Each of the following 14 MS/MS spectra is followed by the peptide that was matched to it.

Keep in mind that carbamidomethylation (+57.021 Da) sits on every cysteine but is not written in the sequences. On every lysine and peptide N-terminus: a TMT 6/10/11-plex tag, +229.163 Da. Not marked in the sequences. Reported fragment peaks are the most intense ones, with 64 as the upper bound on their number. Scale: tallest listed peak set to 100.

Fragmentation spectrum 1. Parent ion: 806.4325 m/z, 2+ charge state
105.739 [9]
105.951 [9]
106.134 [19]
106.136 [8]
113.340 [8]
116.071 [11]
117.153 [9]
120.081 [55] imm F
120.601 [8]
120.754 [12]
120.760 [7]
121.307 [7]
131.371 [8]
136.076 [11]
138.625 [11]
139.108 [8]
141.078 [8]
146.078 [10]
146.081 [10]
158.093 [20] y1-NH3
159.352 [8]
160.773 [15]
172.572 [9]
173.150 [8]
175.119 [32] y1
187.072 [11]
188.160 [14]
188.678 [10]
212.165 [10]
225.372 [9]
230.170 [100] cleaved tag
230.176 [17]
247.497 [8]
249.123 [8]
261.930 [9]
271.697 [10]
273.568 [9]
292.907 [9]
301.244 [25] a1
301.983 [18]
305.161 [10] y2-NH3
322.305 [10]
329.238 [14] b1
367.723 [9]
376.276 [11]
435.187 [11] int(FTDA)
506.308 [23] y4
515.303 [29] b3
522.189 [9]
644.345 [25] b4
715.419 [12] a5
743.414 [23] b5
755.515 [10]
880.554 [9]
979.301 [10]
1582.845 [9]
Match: VADEVFTDALFR (confidence 0.99)
Chemical formula: C71[13C]4H115N16[15N]O22
Bonds covered: 6 of 11
Neutral mass: 1610.850 Da

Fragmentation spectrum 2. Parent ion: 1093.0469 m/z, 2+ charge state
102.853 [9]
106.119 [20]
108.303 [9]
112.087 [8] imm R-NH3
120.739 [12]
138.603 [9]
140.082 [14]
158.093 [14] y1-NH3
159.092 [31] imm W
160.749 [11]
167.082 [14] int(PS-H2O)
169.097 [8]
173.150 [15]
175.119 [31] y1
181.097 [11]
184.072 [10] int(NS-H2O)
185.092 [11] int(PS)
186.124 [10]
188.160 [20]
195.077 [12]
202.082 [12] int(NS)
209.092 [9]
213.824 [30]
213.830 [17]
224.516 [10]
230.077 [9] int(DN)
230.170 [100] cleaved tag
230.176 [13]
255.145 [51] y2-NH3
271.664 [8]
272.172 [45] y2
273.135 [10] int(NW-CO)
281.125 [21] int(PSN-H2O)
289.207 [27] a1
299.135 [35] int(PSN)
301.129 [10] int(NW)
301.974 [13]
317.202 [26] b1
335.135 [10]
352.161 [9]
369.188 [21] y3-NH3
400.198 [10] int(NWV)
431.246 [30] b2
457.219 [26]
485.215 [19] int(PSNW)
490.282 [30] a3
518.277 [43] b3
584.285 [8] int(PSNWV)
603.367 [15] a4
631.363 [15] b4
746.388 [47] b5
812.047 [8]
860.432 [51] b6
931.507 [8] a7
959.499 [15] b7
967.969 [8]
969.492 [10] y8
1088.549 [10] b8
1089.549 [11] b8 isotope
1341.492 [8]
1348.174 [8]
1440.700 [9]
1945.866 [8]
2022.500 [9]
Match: SNSLDNVEQPSNWVNPR (confidence 0.99)
Chemical formula: C90[13C]4H146N27[15N]O32
Bonds covered: 11 of 16
Neutral mass: 2184.079 Da

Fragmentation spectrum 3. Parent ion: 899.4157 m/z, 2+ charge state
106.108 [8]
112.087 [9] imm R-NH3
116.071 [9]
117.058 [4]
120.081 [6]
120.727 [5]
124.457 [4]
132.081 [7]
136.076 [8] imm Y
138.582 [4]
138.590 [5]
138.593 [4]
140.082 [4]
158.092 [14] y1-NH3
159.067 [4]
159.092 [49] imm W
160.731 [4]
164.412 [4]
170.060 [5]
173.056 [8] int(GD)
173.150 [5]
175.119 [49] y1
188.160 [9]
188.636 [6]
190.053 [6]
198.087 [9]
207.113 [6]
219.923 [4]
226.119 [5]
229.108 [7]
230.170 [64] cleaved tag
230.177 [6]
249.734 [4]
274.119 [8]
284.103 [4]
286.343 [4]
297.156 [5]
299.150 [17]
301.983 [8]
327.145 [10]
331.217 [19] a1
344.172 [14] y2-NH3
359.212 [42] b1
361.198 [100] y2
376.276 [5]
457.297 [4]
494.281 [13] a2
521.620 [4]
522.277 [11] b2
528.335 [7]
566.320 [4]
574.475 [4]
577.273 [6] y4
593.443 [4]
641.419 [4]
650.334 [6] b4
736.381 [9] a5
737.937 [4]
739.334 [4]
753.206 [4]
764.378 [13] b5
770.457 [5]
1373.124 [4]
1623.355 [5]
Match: EYAGNLGDGDTDWR (confidence 0.99)
Chemical formula: C74[13C]4H113N20[15N]O28
Bonds covered: 7 of 13
Neutral mass: 1796.817 Da

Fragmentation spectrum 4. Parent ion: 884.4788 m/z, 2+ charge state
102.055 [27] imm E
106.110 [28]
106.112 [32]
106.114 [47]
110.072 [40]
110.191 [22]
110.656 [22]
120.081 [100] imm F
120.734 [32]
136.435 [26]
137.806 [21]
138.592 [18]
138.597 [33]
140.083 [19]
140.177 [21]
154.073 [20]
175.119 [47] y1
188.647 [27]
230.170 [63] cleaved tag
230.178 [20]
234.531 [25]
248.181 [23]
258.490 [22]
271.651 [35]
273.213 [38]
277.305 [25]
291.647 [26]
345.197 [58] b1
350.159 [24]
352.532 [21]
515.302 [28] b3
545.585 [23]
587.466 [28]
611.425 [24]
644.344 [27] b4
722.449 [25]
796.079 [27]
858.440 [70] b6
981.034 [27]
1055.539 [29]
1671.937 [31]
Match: DGIEVDFINTFLR (confidence 0.90)
Chemical formula: C78[13C]4H127N18[15N]O24
Bonds covered: 5 of 12
Neutral mass: 1766.943 Da

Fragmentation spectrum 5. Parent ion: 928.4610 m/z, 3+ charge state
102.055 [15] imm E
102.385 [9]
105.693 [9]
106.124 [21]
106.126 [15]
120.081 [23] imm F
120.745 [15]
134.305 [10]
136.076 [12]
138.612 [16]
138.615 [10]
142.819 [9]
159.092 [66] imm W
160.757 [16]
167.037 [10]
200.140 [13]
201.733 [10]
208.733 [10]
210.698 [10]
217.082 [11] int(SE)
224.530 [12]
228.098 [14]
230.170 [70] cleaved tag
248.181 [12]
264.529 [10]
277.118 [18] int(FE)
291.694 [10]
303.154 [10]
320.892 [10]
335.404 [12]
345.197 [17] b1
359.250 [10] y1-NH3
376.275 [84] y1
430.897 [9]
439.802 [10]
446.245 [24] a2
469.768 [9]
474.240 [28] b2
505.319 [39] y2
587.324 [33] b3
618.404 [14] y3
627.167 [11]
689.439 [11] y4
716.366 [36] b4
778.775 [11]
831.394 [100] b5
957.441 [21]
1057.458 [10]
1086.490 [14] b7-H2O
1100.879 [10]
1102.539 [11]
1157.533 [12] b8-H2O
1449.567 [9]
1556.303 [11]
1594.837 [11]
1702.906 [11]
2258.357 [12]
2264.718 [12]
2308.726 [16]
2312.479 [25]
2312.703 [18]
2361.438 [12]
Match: DEIEDWSASEANLFEEALEK (confidence 0.90)
Chemical formula: C117[13C]8H189N25[15N]2O44
Bonds covered: 9 of 19
Neutral mass: 2782.361 Da

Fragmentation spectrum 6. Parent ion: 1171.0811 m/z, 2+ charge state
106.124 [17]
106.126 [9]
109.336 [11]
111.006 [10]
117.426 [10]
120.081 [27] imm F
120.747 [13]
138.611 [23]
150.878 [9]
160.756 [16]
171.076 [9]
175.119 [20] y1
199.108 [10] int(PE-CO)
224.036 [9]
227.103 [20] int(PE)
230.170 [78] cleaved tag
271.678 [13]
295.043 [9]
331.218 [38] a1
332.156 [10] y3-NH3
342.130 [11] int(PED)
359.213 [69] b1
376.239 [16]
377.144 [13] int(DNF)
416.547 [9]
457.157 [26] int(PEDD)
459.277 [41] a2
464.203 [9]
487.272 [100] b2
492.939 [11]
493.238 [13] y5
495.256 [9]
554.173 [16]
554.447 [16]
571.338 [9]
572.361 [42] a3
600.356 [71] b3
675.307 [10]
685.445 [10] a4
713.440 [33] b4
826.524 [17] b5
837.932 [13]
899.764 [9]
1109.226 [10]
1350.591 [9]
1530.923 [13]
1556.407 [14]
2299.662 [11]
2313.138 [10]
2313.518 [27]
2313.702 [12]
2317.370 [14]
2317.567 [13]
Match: EQLILPEDDNFFASGSSSR (confidence 0.90)
Chemical formula: C99[13C]4H158N25[15N]O36
Bonds covered: 7 of 18
Neutral mass: 2340.148 Da

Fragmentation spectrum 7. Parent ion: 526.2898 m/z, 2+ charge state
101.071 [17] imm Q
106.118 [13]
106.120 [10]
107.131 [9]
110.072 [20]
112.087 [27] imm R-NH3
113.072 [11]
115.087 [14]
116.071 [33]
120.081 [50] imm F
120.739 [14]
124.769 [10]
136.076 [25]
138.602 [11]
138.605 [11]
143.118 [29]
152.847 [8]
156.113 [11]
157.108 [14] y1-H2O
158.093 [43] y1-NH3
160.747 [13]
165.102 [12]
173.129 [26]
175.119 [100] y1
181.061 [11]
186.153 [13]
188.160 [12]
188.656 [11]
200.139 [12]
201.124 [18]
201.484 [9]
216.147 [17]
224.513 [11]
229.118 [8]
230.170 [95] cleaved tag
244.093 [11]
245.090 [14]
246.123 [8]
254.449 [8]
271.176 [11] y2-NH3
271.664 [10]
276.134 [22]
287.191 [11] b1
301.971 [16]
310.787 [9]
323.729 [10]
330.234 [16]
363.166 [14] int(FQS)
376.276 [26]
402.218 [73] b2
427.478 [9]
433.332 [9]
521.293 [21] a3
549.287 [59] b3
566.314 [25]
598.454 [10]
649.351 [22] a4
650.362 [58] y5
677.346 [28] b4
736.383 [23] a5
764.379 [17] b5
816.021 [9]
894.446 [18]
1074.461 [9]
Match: GDFQSLR (confidence 0.95)
Chemical formula: C43[13C]4H75N12[15N]O14
Bonds covered: 6 of 6
Neutral mass: 1050.565 Da

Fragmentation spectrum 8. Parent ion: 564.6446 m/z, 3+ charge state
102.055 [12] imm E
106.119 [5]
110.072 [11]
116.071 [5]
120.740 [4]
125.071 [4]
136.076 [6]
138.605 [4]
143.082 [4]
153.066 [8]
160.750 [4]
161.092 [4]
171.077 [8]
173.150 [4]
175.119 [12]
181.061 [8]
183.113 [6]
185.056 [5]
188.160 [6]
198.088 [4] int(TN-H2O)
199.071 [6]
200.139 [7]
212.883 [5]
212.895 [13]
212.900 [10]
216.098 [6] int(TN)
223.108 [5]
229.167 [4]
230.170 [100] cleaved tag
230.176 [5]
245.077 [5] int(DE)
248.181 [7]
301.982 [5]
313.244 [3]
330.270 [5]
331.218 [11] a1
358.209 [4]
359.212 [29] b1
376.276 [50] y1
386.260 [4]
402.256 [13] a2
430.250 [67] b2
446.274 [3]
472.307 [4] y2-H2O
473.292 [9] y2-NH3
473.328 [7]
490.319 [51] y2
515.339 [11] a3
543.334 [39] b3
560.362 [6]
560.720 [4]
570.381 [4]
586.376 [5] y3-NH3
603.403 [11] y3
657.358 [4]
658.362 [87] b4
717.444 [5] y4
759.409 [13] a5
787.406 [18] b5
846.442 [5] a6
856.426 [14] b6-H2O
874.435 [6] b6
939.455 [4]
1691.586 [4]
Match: EALDESTNLNK (confidence 0.99)
Chemical formula: C66[13C]8H124N16[15N]2O26
Bonds covered: 10 of 10
Neutral mass: 1690.912 Da

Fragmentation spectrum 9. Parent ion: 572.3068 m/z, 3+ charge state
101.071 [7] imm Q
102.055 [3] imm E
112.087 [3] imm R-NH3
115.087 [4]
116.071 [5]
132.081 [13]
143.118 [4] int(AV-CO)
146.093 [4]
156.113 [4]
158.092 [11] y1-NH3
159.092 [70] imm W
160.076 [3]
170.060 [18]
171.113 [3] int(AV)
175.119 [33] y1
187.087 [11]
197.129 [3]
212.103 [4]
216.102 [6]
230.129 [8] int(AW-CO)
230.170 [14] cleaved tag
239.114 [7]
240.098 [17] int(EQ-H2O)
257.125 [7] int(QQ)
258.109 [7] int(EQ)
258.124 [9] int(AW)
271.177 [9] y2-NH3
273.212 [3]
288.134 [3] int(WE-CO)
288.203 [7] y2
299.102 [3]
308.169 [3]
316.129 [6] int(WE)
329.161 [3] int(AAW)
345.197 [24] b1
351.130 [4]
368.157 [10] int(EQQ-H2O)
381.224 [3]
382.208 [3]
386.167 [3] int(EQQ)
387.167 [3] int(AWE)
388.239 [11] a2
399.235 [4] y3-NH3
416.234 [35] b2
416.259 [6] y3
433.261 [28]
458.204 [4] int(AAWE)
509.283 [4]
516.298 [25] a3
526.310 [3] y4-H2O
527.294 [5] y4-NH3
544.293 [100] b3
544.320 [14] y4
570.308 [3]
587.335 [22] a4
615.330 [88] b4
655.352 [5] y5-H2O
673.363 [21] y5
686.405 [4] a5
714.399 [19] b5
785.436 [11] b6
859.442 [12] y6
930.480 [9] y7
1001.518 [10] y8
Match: DAQAVAAWEQQLR (confidence 0.99)
Chemical formula: C72[13C]4H120N21[15N]O23
Bonds covered: 12 of 12
Neutral mass: 1713.899 Da

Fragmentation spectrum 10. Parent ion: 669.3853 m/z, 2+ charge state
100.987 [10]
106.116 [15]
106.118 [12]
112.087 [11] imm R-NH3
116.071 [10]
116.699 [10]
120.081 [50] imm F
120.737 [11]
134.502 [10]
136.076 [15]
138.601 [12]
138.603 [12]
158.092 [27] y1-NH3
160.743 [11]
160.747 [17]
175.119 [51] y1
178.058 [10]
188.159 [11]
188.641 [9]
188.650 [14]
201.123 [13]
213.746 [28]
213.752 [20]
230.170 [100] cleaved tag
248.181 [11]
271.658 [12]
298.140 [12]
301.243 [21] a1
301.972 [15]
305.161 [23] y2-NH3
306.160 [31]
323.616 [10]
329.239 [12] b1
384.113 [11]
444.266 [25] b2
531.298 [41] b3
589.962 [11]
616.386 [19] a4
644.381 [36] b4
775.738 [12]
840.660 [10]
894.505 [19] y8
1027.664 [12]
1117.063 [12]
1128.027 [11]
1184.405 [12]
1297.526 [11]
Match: VDSLLSTAFR (confidence 0.98)
Chemical formula: C57[13C]4H101N14[15N]O18
Bonds covered: 5 of 9
Neutral mass: 1336.756 Da

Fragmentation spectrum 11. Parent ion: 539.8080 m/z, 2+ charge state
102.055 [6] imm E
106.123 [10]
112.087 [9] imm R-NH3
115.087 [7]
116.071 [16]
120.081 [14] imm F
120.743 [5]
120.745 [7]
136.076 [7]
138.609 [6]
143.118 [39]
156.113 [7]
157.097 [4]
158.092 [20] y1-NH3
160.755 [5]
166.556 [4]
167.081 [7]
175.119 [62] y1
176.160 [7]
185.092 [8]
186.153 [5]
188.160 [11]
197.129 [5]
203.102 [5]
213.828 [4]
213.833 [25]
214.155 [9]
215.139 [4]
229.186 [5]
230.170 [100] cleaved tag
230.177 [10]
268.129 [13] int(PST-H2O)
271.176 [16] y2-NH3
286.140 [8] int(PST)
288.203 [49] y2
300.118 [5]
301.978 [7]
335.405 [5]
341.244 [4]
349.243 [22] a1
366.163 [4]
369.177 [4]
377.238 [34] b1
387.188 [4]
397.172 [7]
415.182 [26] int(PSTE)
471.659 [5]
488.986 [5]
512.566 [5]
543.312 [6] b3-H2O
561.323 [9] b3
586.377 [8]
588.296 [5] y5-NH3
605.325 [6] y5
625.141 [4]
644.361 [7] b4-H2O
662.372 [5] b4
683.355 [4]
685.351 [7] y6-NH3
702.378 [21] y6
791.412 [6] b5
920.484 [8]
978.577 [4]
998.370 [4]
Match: FPSTEIR (confidence 0.99)
Chemical formula: C46[13C]4H80N11[15N]O14
Bonds covered: 6 of 6
Neutral mass: 1077.601 Da

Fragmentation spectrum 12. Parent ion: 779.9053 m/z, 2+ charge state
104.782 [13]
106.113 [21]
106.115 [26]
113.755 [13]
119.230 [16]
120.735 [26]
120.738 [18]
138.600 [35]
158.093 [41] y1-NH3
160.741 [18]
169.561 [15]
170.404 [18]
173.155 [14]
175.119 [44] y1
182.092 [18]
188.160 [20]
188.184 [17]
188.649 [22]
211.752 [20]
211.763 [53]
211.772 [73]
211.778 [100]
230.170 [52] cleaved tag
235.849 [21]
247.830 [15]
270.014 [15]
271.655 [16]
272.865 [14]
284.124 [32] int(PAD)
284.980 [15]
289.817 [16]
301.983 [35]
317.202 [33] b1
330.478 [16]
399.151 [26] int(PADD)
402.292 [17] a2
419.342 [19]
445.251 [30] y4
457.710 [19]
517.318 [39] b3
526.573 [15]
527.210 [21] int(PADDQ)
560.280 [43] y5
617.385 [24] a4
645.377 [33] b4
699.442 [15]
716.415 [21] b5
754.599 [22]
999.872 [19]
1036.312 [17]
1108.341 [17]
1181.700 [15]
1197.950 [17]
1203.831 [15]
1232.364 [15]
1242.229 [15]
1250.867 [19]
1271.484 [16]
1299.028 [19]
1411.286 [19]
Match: SLSQAPADDQAAR (confidence 0.99)
Chemical formula: C61[13C]4H108N19[15N]O24
Bonds covered: 7 of 12
Neutral mass: 1557.796 Da

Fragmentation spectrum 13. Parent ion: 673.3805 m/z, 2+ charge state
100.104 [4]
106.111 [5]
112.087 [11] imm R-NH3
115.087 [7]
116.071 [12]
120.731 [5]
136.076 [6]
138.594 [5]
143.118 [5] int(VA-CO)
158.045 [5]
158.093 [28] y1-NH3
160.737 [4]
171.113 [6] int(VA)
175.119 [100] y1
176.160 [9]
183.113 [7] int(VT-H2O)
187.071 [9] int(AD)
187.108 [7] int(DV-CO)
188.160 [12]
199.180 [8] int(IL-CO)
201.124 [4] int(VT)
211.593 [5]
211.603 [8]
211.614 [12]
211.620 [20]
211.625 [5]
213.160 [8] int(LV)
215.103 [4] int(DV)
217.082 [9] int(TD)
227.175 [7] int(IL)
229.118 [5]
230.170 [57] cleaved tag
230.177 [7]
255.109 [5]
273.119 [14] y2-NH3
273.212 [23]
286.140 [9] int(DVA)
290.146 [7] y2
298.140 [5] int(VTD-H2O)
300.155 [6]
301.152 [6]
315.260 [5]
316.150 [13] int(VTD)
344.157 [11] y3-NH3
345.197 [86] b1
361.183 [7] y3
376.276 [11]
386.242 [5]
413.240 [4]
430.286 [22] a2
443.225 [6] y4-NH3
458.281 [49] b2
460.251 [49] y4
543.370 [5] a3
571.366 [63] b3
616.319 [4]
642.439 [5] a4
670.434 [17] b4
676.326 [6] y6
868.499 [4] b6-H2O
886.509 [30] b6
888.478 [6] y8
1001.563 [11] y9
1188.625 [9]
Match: DILVTDVADR (confidence 0.99)
Chemical formula: C55[13C]4H101N14[15N]O20
Bonds covered: 8 of 9
Neutral mass: 1344.746 Da

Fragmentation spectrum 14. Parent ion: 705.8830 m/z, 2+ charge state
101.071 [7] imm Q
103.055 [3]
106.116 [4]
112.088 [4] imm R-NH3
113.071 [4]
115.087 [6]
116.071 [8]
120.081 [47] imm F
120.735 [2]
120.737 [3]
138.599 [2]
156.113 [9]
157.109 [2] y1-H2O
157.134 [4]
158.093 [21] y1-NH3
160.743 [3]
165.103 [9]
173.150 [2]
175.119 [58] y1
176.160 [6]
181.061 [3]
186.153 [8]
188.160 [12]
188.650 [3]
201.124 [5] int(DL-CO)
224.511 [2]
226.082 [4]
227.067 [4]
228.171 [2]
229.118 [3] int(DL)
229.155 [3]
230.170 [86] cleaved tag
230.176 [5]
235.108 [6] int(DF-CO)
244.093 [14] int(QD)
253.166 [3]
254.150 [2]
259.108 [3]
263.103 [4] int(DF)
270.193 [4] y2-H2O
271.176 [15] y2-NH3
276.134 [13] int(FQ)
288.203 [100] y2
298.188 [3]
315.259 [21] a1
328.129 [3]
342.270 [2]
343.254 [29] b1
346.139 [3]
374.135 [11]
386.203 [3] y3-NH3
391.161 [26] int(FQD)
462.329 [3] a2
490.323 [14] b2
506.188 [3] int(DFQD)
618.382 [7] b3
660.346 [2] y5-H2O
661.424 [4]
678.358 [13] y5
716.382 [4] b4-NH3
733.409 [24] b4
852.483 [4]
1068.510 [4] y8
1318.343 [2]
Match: LFQDFQDLR (confidence 0.99)
Chemical formula: C62[13C]4H100N15[15N]O18
Bonds covered: 6 of 8
Neutral mass: 1409.751 Da

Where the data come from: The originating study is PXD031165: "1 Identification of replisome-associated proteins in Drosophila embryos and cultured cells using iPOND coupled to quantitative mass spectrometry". Sample source (organism): Drosophila melanogaster. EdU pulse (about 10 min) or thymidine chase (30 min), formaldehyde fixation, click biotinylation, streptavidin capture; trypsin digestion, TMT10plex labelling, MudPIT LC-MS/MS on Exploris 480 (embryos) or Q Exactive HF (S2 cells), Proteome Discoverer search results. Recorded for this sample: material: whole embryos; time: 3-5 h after egg laying (post-MZT); extract: iPOND streptavidin pull-down of EdU-labelled nascent chromatin; multiplexed conditions: EdU pulse and thymidine chase replicates. Digestion: trypsin. Fragmented using HCD.